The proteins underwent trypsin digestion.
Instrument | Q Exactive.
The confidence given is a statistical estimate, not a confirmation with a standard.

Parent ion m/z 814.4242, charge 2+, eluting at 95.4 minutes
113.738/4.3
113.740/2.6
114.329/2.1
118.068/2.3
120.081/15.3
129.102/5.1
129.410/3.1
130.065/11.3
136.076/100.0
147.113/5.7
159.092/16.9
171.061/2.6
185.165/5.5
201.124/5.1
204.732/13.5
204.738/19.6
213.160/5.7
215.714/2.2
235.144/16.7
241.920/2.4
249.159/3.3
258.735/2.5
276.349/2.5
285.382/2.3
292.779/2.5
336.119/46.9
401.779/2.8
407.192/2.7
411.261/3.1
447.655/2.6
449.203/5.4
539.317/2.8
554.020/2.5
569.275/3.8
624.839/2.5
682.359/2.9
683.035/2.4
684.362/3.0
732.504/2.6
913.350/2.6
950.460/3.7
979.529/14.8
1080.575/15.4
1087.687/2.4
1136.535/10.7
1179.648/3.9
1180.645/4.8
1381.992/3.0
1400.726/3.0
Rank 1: DGYLVTPSILQYMK (0.99)
Monoisotopic mass: 1626.8327 Da; Intensity explained: 57%; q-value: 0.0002; Residues whose order the peaks leave open: D1-Y3, P7-I9, Q11-M13
Assignments:
136.076,immonium Y
336.119,b3+
1080.575,y9+
979.529,y8+
213.160,LV internal
147.113,y1+
185.165,LV-CO internal
449.203,b4+
129.102,y1-H2O+
201.124,VT internal
1180.645,y10+ iso1
1179.648,y10+
569.275,y4+
411.261,LVTP internal
682.359,y5+
539.317,PSILQ internal